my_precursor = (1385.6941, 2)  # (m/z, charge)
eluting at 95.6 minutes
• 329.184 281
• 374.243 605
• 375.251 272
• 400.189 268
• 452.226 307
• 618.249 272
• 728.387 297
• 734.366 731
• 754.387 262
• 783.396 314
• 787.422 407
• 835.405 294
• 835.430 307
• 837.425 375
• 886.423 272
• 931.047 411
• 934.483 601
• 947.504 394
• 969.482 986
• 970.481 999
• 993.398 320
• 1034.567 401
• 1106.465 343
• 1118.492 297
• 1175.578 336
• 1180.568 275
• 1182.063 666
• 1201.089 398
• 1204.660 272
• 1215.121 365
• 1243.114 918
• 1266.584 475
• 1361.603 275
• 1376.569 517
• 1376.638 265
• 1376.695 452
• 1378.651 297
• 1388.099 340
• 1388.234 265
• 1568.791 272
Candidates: {"VWGVGNEAGVGPGLGEWAVVTGSTDGIGK as its M+1 isotope": 0.40, "none of these": 0.60}
Neutral mass: 2769.374 Da (M+1 peak)
What each peak is: 374.243: y4, 734.366: y8, 835.405: y9, 934.483: y10, 969.482: b10, 970.481: y21-NH3++, 1180.568: b13, 1376.695: p-NH3++

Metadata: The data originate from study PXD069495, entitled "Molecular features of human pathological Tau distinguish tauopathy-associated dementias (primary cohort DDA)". organism=Homo sapiens. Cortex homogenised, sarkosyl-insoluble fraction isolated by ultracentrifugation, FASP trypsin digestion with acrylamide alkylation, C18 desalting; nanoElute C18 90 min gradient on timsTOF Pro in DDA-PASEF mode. Recorded for this sample: material: cerebral cortex; clinical group: Alzheimer disease; extract: sarkosyl-insoluble fraction. Proteins were proteolysed with trypsin. Spectra were acquired on timsTOF Pro.